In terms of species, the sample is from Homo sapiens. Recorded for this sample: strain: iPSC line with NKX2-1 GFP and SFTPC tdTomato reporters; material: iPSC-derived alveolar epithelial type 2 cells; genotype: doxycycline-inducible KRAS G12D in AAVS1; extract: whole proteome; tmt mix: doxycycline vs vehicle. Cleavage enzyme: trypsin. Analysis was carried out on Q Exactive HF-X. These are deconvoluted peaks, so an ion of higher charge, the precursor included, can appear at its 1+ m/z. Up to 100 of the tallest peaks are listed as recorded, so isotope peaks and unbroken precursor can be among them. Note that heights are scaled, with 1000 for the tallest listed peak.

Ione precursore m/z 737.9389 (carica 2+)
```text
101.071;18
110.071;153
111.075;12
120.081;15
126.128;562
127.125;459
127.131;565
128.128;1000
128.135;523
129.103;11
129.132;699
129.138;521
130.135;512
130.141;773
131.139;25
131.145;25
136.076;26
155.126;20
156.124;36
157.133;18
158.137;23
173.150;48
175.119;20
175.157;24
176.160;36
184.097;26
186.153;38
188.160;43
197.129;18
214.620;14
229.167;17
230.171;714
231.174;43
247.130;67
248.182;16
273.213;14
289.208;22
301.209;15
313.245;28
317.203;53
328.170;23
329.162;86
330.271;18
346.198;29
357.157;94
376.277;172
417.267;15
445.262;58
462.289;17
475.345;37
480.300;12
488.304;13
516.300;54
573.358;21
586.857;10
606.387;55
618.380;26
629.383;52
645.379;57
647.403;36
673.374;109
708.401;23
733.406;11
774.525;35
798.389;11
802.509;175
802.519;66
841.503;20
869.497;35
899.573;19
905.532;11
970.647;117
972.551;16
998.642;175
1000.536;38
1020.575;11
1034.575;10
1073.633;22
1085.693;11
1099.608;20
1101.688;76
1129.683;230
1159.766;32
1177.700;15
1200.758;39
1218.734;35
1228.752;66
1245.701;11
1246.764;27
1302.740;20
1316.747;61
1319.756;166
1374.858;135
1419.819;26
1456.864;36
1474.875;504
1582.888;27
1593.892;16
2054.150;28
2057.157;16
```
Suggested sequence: (+229.16)-SQK(+100.02)PVMVK(+229.16) - 90%
Modifications: a TMT 6/10/11-plex tag on the N-terminus, succinylation on K3 and a TMT 6/10/11-plex tag on K8; Precursor mass error: +0.1 ppm; Cleavages seen: 6 of 7; From protein: Large ribosomal subunit protein eL28 (RPL28, P46779); Species: Homo sapiens; Stretches of unproven order: P4-V5
Explained peaks:
| m/z | ion |
|---|---|
| 128.128 | reporter |
| 130.141 | reporter |
| 230.171 | tag ion |
| 129.132 | reporter |
| 127.131 | reporter |
| 126.128 | reporter |
| 128.135 | reporter |
| 129.138 | reporter |
| 130.135 | reporter |
| 1474.875 | p |
| 127.125 | reporter |
| 802.509 | y(5) |
| 376.277 | y(1) |
| 673.374 | b(3) |
| 445.262 | b(2) |
| 645.379 | a(3) |
| 606.387 | y(3) |
| 317.203 | b(1) |
| 231.174 | tag ion isotope |
| 1000.536 | b(6) |
| 475.345 | y(2) |
| 869.497 | b(5) |
| 131.139 | reporter |
| 131.145 | reporter |
| 289.208 | a(1) |
| 1099.608 | b(7) |
| 841.503 | a(5) |
| 101.071 | imm. Q |
| 417.267 | a(2) |